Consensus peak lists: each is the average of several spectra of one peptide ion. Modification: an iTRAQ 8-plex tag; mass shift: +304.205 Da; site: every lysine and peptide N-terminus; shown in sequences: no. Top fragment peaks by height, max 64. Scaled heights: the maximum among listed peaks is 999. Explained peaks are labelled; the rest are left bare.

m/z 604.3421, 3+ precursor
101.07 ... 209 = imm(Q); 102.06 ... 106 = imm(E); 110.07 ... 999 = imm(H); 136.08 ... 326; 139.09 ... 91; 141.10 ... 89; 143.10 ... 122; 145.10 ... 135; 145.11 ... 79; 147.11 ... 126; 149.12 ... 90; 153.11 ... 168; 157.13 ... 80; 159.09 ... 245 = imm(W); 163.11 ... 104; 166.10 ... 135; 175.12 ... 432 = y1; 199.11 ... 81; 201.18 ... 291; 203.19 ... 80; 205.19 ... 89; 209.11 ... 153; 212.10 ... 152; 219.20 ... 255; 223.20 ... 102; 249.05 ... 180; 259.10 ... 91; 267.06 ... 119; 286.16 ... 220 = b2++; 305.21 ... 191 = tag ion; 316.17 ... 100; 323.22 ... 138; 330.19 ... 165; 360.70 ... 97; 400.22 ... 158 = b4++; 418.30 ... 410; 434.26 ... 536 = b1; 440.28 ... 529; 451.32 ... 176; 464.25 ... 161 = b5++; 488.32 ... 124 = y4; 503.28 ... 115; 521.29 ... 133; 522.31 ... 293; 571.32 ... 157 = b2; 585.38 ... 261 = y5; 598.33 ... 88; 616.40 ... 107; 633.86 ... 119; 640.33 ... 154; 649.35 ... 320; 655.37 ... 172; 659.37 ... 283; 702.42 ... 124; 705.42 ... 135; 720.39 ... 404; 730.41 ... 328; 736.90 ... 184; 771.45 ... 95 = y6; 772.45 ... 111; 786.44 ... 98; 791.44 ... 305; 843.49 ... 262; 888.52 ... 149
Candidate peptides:
#1 EHIDQLWPVLTR | confident, 99%
Mods: only the fixed ones
Calculated mass: 1810.0044 Da
Share of listed intensity explained: 31%
Backbone bonds with an ion: 8 of 11
Protein: Cytoplasmic trehalase (treF, P62601)
Position in protein: 133-144
Order not fixed by the main ion series: I3-D4, V9-T11

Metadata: Origin (species): Escherichia coli. Precursors were fragmented using HCD.